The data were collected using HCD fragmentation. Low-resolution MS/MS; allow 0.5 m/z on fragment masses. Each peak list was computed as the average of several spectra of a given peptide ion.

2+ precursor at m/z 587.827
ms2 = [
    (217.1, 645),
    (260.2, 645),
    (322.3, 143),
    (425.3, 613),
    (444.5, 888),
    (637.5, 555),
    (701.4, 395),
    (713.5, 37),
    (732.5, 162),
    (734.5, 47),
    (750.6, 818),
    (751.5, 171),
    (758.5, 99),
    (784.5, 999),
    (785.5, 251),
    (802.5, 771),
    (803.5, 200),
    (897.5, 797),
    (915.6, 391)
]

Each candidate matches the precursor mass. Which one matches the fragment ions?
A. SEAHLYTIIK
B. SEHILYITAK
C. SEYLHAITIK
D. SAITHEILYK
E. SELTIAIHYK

A
Matched ions (b and y): 9 for A, 1 for B, 4 for C, 1 for D and 1 for E.

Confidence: 0.99
Ion assignments: 217.1: b2, 260.2: a3 or y2, 425.3: b4, 444.5: y7^2, 637.5: y5, 701.4: b6, 732.5: y6-H2O, 750.6: y6, 751.5: y6 13C, 784.5: b7-H2O, 785.5: b7-H2O 13C, 802.5: b7, 803.5: b7 13C, 897.5: b8-H2O, 915.6: b8